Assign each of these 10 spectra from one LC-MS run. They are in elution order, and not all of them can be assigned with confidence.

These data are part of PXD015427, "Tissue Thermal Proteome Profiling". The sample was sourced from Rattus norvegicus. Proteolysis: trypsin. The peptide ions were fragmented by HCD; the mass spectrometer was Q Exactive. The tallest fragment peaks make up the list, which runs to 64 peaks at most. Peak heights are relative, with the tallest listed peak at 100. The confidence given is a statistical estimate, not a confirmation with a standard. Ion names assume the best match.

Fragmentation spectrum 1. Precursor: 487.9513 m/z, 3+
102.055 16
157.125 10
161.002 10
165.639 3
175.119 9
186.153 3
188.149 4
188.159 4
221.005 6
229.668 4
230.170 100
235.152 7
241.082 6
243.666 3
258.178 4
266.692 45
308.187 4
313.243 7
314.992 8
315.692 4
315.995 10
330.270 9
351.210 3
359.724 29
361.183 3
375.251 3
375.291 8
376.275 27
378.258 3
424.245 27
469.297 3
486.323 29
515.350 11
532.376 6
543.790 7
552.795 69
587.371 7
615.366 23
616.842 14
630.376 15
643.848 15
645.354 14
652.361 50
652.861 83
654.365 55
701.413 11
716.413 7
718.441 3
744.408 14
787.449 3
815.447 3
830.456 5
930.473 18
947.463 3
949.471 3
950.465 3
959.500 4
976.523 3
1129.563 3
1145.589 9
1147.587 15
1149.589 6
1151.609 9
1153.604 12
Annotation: y1 +K[TMT6plex] = 376.275; y2 +R = 532.376; y2(2+) = 266.692; y4 +AD = 718.441; y4(2+) = 359.724; y5(2+) +E = 424.245; y6 +E = 976.523; y7(2+) +Q = 552.795; b2 +[TMT6plex]-KQ = 486.323; b2(2+) = 243.666; b3 +E = 615.366; b3(2+) = 308.187; b4 +E = 744.408; b5 +A = 815.447; b6 +D = 930.473; b7(2+) +R = 543.790; y2-17 = 515.350; y2-17(2+) = 258.178; y3-17 = 630.376; y3-17(2+) = 315.692; y4-17 = 701.413; y4-17(2+) = 351.210; y5-17 = 830.456; y6-17 = 959.500; b2-17 = 469.297; b2-17(2+) = 235.152; a1 = 330.270; a3 = 587.371; a4 = 716.413; a5 = 787.449; imm. E = 102.055; intact tag = 230.170
What it could be:
* [TMT6plex]-KQEEADRK[TMT6plex] (confidence 85%)
* K[TMT6plex]QEEADRK[TMT6plex] (confidence 10%)
Too few site-determining ions to place the modification firmly.
Elemental formula: C56[13C]8H110N16[15N]2O20 | Bonds covered: 7 of 7 | Organism: Rattus norvegicus

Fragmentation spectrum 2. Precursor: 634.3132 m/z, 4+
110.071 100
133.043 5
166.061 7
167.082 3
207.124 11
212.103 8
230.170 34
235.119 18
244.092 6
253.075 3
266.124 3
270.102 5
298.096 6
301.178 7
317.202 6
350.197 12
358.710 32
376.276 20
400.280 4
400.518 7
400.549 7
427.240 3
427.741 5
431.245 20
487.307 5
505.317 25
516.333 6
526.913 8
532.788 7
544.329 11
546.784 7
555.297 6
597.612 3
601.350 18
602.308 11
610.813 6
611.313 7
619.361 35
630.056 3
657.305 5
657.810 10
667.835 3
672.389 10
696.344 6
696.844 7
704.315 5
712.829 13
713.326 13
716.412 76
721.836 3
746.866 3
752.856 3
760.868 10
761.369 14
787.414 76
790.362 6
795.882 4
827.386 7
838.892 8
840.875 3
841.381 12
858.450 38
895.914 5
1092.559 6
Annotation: y1 +K[TMT6plex] = 376.276; y2 +E = 505.317; y3 +N = 619.361; y4 +P = 716.412; y4(2+) = 358.710; y5(2+) +H = 427.240; y9(2+) = 657.305; y11(3+) +HQ = 526.913; b1 +[TMT6plex]-S = 317.202; b2 +N = 431.245; b3 +L = 544.329; b4 +G = 601.350; b5 +A = 672.389; b6 +D = 787.414; b7 +A = 858.450; b9 +PH = 1092.559; b9(2+) = 546.784; b10(2+) +Q = 610.813; b11(2+) +N = 667.835; b12(2+) +G = 696.344; b13(2+) +E = 760.868; b14(2+) +C[Carbamidomethyl] = 840.875; y2-18 = 487.307; y3-18(2+) = 301.178; y4-17(2+) = 350.197; y10-17(2+) = 712.829; a3 = 516.333; internal PH-28 = 207.124; internal PN = 212.103; internal PH = 235.119; internal NE = 244.092; internal HQ = 266.124; internal C[Carbamidomethyl]H-28 = 270.102; internal C[Carbamidomethyl]H = 298.096; imm. H = 110.071; imm. C(cam) = 133.043; intact tag = 230.170; y5(2+) iso1 = 427.741; b10(2+) iso1 = 611.313; y9(2+) iso1 = 657.810; b12(2+) iso1 = 696.844; y10-17(2+) iso1 = 713.326; b13(2+) iso1 = 761.369; b14(2+) iso1 = 841.381
What it could be:
* [TMT6plex]-SNLGADAPHQNGEC[Carbamidomethyl]HPNEK[TMT6plex] with an M+1 precursor (confidence 99%)
Elemental formula: C99[13C]8H167N31[15N]2O36S | Bonds covered: 18 of 18 | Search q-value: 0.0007 | Organism: Rattus norvegicus

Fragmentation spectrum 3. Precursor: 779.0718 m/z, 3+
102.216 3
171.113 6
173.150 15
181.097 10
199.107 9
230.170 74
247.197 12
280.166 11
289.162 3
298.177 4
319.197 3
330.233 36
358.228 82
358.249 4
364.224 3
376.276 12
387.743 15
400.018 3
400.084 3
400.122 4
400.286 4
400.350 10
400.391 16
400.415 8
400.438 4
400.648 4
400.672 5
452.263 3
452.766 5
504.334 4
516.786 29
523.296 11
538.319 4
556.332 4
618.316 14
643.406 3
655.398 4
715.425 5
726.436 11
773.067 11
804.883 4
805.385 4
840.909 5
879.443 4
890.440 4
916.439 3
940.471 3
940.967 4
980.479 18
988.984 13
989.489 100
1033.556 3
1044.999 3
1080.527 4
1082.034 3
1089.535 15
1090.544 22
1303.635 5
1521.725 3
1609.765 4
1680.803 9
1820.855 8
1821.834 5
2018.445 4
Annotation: y1 +K[TMT6plex] = 376.276; y2 +Q = 504.334; y4(2+) +NR = 387.743; y5(2+) +E = 452.263; y6(2+) +E = 516.786; y11 = 1521.725; y12(2+) +S = 804.883; y15(2+) +TVA = 940.471; y16(2+) +P = 988.984; b1 +[TMT6plex]-Q = 358.228; b3 +PT = 556.332; b4 +V = 655.398; b5 +A = 726.436; y3-17 = 643.406; y16-17(2+) = 980.479; b3-18 = 538.319; a1 = 330.233; precursor-17(3+) = 773.067; internal PTV-18 = 280.166; internal PTV = 298.177; intact tag = 230.170; y5(2+) iso1 = 452.766; y12(2+) iso1 = 805.385; y15(2+) iso1 = 940.967; y16(2+) iso1 = 989.489
What it could be:
* [TMT6plex]-QPTVASSAESDEENRQK[TMT6plex] with an M+1 precursor (confidence 99%)
Elemental formula: C90[13C]8H162N26[15N]2O37 | Bonds covered: 11 of 16 | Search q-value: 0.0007 | Organism: Rattus norvegicus

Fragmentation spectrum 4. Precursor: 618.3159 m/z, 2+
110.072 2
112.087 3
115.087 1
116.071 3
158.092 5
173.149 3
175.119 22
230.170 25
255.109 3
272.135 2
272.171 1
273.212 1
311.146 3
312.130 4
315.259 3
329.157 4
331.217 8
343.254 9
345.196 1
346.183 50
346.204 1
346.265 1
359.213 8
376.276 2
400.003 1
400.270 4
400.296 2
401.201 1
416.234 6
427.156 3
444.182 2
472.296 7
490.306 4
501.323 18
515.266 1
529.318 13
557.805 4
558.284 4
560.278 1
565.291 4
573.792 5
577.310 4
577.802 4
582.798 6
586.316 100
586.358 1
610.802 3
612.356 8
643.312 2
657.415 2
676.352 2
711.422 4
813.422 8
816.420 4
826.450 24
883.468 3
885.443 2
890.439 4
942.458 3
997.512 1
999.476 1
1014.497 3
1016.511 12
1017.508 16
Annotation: y1 +R = 175.119; y3 +GN = 346.183; y5 +VN[Deamidated] = 560.278; b1 +[TMT6plex]-E = 359.213; b2 +G = 416.234; b3 +I = 529.318; b4 +M[Oxidation] = 676.352; y1-17 = 158.092; y2-17 = 272.135; y3-17 = 329.157; y4-17 = 444.182; y6-64 = 643.312; y8-64 = 813.422; b4-64 = 612.356; b5-64 = 711.422; b6-64 = 826.450; b7-64 = 883.468; b8-64 = 997.512; a1 = 331.217; a3 = 501.323; precursor-64(2+) = 586.316; imm. R-17 = 112.087; intact tag = 230.170
What it could be:
* [TMT6plex]-EGIM[Oxidation]VN[Deamidated]GNR (confidence 99%)
Elemental formula: C47[13C]4H87N14[15N]O18S | Bonds covered: 6 of 8 | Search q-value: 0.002 | Organism: Rattus norvegicus

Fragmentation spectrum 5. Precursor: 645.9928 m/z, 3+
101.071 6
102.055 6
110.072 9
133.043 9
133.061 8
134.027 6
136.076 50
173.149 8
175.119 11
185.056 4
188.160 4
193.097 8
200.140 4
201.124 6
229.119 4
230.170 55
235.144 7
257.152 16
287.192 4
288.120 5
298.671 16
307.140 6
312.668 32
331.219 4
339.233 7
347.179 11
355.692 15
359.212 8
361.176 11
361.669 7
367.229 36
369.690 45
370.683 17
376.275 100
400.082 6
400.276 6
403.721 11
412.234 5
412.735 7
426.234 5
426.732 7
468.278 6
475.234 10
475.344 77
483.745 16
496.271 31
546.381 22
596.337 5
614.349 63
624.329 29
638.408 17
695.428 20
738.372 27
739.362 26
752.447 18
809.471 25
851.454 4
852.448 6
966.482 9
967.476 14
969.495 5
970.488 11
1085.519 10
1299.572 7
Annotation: y1 +K[TMT6plex] = 376.275; y2 +V = 475.344; y3 +Y = 638.408; y4 +G = 695.428; y5 +G = 752.447; y6 +G = 809.471; y7 +C[Carbamidomethyl] = 969.495; b1 +[TMT6plex]-H = 367.229; b2 +E = 496.271; b3 +Q = 624.329; b3(2+) = 312.668; b4 +N = 738.372; b4(2+) = 369.690; b5 +I = 851.454; b5(2+) = 426.234; b6 +D = 966.482; b6(2+) = 483.745; b4-17(2+) = 361.176; b6-17(2+) = 475.234; a1 = 339.233; a2 = 468.278; a3 = 596.337; internal ID-28 = 201.124; internal ID = 229.119; imm. Q = 101.071; imm. E = 102.055; imm. H = 110.072; imm. C(cam) = 133.043; imm. Y = 136.076; intact tag = 230.170; b5(2+) iso1 = 426.732; b6 iso1 = 967.476
What it could be:
* [TMT6plex]-HEQNIDC[Carbamidomethyl]GGGYVK[TMT6plex] with an M+1 precursor (confidence 50%)

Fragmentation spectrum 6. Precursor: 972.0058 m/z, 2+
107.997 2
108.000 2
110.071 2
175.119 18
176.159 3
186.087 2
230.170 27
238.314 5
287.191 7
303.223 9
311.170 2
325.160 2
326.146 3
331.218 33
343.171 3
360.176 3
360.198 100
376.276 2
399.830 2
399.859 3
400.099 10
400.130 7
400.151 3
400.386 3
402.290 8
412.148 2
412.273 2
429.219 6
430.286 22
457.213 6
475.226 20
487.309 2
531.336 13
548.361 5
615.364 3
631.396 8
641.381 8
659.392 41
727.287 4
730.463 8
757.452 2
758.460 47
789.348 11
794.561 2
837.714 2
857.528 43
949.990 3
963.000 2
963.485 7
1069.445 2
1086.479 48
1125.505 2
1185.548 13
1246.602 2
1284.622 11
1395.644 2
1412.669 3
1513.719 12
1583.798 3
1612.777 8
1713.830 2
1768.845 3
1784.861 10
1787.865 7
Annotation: y1 +R = 175.119; y3 +GQ = 360.198; y4 +N[Deamidated] = 475.226; y7 +GQE = 789.348; y10 +PAE = 1086.479; y11 +V = 1185.548; y12 +V = 1284.622; y13 +Q = 1412.669; y14 +T = 1513.719; y15 +V = 1612.777; b1 +[TMT6plex]-T = 331.218; b2 +V = 430.286; b3 +T = 531.336; b4 +Q = 659.392; b5 +V = 758.460; b6 +V = 857.528; b13 = 1583.798; y3-17 = 343.171; y4-18 = 457.213; y10-17 = 1069.445; y13-17 = 1395.644; b2-18 = 412.273; b4-18 = 641.381; a1 = 303.223; a2 = 402.290; a4 = 631.396; a5 = 730.463; precursor-18(2+) = 963.000; precursor-17(2+) = 963.485; internal GQ = 186.087; intact tag = 230.170
What it could be:
* [TMT6plex]-TVTQVVPAEGQEN[Deamidated]GQR (confidence 99%)
Elemental formula: C78[13C]4H136N23[15N]O30 | Bonds covered: 10 of 15 | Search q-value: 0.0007 | Organism: Rattus norvegicus

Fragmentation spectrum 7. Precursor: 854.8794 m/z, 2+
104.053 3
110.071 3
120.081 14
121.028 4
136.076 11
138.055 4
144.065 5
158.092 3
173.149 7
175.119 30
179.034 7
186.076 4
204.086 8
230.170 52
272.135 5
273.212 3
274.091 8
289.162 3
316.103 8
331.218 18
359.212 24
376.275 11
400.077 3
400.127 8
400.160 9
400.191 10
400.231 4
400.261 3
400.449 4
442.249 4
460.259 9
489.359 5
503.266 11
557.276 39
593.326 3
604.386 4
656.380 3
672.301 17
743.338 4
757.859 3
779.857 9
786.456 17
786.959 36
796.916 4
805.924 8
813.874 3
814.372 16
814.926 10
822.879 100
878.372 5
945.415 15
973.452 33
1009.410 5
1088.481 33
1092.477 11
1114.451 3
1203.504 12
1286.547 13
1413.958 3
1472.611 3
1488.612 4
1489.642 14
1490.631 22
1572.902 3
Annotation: y1 +R = 175.119; y2 +N = 289.162; y8 = 973.452; y9 +D = 1088.481; y10 +N[Deamidated] = 1203.504; b1 +[TMT6plex]-E = 359.212; b6 = 878.372; b7 +M = 1009.410; y1-17 = 158.092; y2-17 = 272.135; y11-64 = 1286.547; b2-64 = 442.249; b3-64 = 557.276; b4-64 = 672.301; b5-64 = 743.338; b6-64 = 814.372; b7-64 = 945.415; b8-64 = 1092.477; a1 = 331.218; precursor-64(2+) = 822.879; imm. M = 104.053; imm. F = 120.081; imm. Y = 136.076; intact tag = 230.170
What it could be:
* [TMT6plex]-EM[Oxidation]N[Deamidated]DAAMFYTNR (confidence 99%)
Elemental formula: C69[13C]4H110N17[15N]O25S2 | Bonds covered: 8 of 11 | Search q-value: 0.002 | Organism: Rattus norvegicus

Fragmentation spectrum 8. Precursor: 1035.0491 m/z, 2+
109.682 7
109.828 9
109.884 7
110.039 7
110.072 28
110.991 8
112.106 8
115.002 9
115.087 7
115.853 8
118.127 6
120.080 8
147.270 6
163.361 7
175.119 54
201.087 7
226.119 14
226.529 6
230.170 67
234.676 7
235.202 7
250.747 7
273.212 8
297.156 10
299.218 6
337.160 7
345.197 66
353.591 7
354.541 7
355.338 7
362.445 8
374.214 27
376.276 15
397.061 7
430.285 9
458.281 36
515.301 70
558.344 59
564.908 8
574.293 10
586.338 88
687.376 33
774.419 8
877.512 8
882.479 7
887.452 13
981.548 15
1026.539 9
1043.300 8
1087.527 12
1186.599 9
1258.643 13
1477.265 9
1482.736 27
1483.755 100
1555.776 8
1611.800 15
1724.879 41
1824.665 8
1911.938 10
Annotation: y1 +R = 175.119; y3 +AQ = 374.214; y5 +AE = 574.293; y6 +L = 687.376; y8 +AE = 887.452; y10 +AE = 1087.527; y11 +V = 1186.599; y14 +PQA = 1482.736; b1 +[TMT6plex]-D = 345.197; b2 +L = 458.281; b3 +G = 515.301; b4 +A = 586.338; b7 +PQA = 882.479; b8 +V = 981.548; a2 = 430.285; a4 = 558.344; internal AE = 201.087; internal PQ = 226.119; internal APQ = 297.156; intact tag = 230.170
What it could be:
* [TMT6plex]-DLGAPQAVAEAELAEAQR with an M+1 precursor (confidence 99%)
Elemental formula: C85[13C]4H147N24[15N]O31 | Bonds covered: 11 of 17 | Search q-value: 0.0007 | Organism: Rattus norvegicus

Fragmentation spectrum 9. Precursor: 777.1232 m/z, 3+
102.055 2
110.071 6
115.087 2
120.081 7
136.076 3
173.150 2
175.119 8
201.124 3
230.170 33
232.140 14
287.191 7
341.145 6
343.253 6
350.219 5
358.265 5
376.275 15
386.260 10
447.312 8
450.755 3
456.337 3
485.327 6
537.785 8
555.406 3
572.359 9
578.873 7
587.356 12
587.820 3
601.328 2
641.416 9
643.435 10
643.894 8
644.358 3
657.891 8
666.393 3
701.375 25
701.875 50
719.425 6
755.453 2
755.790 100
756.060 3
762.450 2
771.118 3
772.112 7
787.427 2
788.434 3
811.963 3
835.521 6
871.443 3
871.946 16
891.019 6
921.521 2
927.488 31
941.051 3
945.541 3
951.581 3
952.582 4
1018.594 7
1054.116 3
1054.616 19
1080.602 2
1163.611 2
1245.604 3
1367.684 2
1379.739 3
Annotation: y1 +K[TMT6plex] = 376.275; y2 +A = 447.312; y4 +PV = 643.435; b1 +[TMT6plex]-G = 287.191; b2 +V = 386.260; b3 +V = 485.327; b4 +S = 572.359; b5 +F = 719.425; y8-64 = 951.581; a2 = 358.265; precursor-64(3+) = 755.453; precursor-17(3+) = 771.118; imm. E = 102.055; imm. F = 120.081; intact tag = 230.170; precursor-64(3+) iso1 = 755.790; y8-64 iso1 = 952.582
What it could be:
* [TMT6plex]-GVVSFPIRVEPGM[Oxidation]APVAK[TMT6plex] with an M+1 precursor (confidence 55%)
* [TMT6plex]-GVVSFPIRVEP[Oxidation]GMAPVAK[TMT6plex] with an M+1 precursor (confidence 30%)
Too few site-determining ions to place the modification firmly.

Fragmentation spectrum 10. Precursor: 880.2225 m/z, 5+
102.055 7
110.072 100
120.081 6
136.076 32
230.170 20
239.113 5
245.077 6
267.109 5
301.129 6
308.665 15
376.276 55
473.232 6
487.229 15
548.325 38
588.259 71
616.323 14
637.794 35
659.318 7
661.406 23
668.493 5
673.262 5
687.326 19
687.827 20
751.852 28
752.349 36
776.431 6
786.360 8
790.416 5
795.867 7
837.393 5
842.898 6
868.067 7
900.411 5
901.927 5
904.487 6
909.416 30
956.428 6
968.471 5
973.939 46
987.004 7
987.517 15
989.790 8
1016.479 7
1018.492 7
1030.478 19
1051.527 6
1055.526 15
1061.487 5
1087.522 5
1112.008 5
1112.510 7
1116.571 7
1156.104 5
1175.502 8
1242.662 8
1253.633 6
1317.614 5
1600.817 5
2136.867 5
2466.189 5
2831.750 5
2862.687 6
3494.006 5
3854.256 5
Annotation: y1 +K[TMT6plex] = 376.276; y3 +GD = 548.325; y4 +L = 661.406; y5 +D = 776.431; y6 +Q = 904.487; y7 +M[Oxidation] = 1051.527; y9 +HE = 1317.614; y9(2+) = 659.318; y16(2+) = 1018.492; b3 +[TMT6plex]-RDD = 616.323; b3(2+) = 308.665; b6(2+) +NNE = 487.229; b8 +SD = 1175.502; b8(2+) = 588.259; b9(2+) +V = 637.794; b10(2+) +V = 687.326; b11(2+) +E = 751.852; b14(2+) +SLD = 909.416; b15(2+) +E = 973.939; b16(2+) +I = 1030.478; b17(2+) +Y = 1112.008; y8-64 = 1116.571; y9-64 = 1253.633; b6-17 = 956.428; b12-18(2+) = 786.360; b13-18(2+) = 842.898; b14-18(2+) = 900.411; internal HT = 239.113; internal DE = 245.077; internal HE = 267.109; internal YH = 301.129; imm. E = 102.055; imm. H = 110.072; imm. F = 120.081; imm. Y = 136.076; intact tag = 230.170; b10(2+) iso1 = 687.827; b11(2+) iso1 = 752.349; b17(2+) iso1 = 1112.510
What it could be:
* [TMT6plex]-RDDNNESDVVESLDEIYHTGTFAQIHEM[Oxidation]QDLGDK[TMT6plex] with an M+2 precursor (confidence 98%)
Elemental formula: C180[13C]8H290N48[15N]2O69S | Bonds covered: 18 of 33 | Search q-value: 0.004 | Organism: Rattus norvegicus